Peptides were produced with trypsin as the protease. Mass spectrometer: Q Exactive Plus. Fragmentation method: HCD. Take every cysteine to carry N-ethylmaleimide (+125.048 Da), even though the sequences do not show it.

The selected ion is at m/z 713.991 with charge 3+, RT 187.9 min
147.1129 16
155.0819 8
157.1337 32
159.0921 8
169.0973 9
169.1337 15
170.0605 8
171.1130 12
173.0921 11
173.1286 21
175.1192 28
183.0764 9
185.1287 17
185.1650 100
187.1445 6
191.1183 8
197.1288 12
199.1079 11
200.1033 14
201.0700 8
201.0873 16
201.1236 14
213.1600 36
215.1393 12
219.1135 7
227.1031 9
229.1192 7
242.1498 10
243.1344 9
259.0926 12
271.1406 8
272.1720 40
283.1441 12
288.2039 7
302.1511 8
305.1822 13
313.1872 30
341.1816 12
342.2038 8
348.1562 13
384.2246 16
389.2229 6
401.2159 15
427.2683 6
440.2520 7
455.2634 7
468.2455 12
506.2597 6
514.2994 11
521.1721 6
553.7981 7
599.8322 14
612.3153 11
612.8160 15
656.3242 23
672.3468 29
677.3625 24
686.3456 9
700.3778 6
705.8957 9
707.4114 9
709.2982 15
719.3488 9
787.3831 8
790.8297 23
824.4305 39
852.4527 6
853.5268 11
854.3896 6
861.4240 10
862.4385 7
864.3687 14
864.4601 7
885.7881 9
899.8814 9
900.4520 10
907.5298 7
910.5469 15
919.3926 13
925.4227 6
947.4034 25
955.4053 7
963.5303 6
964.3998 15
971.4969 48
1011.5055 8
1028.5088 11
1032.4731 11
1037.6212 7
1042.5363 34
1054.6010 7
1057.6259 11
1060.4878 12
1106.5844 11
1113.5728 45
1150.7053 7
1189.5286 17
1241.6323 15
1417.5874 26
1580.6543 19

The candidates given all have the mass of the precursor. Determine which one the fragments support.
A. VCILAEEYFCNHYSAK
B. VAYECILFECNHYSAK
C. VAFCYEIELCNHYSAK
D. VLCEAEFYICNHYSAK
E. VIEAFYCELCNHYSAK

Answer: E

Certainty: confident, 99%
What each peak is:
147.1129  y1
305.1822  y3
468.2455  y4
719.3488  y6
947.4034  y7
1060.4878  y8
1189.5286  y9
1417.5874  y10
709.2982  y10 2+
1580.6543  y11
790.8297  y11 2+
864.3687  y12 2+
899.8814  y13 2+
964.3998  y14 2+
213.1600  b2
342.2038  b3
201.1236  y2-NH3
955.4053  y14-H2O 2+
185.1650  a2
348.1562  int. EAF
521.1721  int. YCE